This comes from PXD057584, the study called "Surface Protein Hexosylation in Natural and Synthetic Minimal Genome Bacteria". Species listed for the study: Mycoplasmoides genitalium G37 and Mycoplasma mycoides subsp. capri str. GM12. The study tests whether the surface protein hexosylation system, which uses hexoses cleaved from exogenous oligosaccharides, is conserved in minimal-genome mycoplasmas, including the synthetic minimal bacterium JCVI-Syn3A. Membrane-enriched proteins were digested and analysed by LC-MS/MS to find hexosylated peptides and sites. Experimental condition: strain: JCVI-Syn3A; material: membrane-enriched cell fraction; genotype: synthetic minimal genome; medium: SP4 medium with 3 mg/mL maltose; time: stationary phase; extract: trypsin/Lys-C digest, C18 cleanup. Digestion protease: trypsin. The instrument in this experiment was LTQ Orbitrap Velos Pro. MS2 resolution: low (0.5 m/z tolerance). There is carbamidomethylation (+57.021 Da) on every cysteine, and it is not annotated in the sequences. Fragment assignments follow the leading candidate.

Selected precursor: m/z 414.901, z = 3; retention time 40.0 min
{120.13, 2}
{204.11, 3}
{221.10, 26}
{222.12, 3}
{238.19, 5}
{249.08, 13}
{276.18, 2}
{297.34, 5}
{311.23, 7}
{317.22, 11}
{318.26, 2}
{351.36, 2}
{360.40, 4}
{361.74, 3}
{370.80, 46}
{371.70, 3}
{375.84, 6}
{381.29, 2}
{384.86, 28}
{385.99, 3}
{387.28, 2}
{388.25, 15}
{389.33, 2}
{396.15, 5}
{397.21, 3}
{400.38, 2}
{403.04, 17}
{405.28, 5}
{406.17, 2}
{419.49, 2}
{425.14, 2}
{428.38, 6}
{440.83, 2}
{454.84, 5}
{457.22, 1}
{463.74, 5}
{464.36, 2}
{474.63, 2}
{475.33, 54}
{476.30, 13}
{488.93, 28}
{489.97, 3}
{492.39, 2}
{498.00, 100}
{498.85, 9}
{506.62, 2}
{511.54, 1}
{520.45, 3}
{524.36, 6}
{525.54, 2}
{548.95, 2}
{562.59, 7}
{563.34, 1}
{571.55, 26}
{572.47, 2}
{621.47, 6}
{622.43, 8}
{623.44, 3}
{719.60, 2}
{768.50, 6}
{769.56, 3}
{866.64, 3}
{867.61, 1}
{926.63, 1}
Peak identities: 204.11 = y2, 317.22 = y3, 388.25 = y4, 475.33 = y5, 238.19 = y5 2+, 622.43 = y6, 360.40 = y7 2+, 866.64 = y8, 498.00 = y9 2+, 571.55 = y10 2+, 249.08 = b2, 524.36 = b4, 621.47 = b5, 311.23 = b5 2+, 768.50 = b6, 384.86 = b6 2+, 428.38 = b7 2+, 463.74 = b8 2+, 520.45 = b9 2+, 548.95 = b10 2+, 488.93 = y9-H2O 2+, 221.10 = a2, 120.13 = immonium F, 389.33 = y4 13C, 476.30 = y5 13C, 525.54 = b4 13C, 623.44 = y6 13C, 769.56 = b6 13C, 867.61 = y8 13C
Candidate sequences:
1. TFKFPFSAIGK, 99%
Mods: none; Elemental formula: C62H91N13O14; Monoisotopic mass: 1241.6808 Da; Cleavages seen: 10 of 10; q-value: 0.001; Source protein: Dihydrolipoyl dehydrogenase (lpdA, A0AAE2EIN0); Neutral mass: 1241.681 Da; Order not fixed by the main ion series: none